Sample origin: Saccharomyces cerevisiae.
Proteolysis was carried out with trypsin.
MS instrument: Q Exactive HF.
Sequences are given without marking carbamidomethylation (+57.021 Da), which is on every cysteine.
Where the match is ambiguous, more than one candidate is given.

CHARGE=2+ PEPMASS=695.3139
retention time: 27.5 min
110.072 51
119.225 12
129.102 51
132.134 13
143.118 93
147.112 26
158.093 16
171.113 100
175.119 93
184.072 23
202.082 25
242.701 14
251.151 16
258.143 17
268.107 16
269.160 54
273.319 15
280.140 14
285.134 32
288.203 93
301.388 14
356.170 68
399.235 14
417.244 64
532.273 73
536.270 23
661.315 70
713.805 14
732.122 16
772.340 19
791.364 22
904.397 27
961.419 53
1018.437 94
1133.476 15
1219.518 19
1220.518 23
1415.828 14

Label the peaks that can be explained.
175.119 is y1 +R, 288.203 is y2 +I, 417.244 is y3 +E, 532.273 is y4 +D, 661.315 is y5 +E, 904.397 is y7 +NE, 961.419 is y8 +G, 1018.437 is y9 +G, 1219.518 is y11 +SN, 171.113 is b2 +VA, 258.143 is b3 +S, 158.093 is y1-NH3, 399.235 is y3-H2O, 772.340 is y6-H2O, 143.118 is a2, 184.072 is internal-SN-H2O, 202.082 is internal-SN, 1220.518 is y11 iso1

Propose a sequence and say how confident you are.
1. VASNGGNEEDEIR - secure

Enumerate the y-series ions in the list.
y1, y2, y3, y4, y5, y7, y8, y9 and y11.